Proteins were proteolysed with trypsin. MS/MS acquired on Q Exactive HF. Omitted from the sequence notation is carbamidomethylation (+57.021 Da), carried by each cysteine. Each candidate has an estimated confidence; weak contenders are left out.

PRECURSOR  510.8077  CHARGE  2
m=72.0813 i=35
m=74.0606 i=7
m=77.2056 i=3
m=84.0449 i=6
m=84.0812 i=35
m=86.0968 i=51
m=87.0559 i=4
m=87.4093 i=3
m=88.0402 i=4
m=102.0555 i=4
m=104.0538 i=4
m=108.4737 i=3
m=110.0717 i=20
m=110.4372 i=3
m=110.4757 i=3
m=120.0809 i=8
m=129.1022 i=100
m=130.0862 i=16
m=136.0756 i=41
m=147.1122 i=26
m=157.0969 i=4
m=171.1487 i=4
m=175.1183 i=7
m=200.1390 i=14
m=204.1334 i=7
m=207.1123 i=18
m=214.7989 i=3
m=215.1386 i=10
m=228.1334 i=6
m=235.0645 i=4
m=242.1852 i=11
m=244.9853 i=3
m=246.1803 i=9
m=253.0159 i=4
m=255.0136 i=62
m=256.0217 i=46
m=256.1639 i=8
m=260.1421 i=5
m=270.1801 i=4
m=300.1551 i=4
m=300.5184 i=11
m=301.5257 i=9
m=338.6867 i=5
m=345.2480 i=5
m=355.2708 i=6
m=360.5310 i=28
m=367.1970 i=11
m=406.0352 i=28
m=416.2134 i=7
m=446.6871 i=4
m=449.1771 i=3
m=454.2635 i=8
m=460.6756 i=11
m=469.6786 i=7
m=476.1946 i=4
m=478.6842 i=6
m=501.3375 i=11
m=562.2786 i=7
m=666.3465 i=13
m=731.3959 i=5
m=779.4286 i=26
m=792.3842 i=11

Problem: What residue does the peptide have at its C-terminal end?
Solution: K, lysine.

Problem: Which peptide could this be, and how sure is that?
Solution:
  LKIGLEYGK 99%

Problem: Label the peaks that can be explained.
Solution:
| m/z | ion |
|---|---|
| 84.0449 | imm. E-H2O |
| 84.0812 | imm. K-NH3 |
| 86.0968 | imm. L/I |
| 102.0555 | imm. E |
| 129.1022 | y1-H2O |
| 130.0862 | y1-NH3 |
| 136.0756 | imm. Y |
| 147.1122 | y1 |
| 204.1334 | y2 |
| 242.1852 | b2 |
| 300.1551 | int(GLE) |
| 355.2708 | b3 |
| 367.1970 | y3 |
| 454.2635 | y8++ |
| 666.3465 | y6 |
| 779.4286 | y7 |

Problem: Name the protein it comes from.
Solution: Nucleotidyltransferase-like domain-containing protein (BATR1942_01950, A0ABM5LU24), residues 120 to 128.

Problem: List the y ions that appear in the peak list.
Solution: y1, y2, y3, y6, y7 and y8.

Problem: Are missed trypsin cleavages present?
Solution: The number of missed sites is 1: after K2.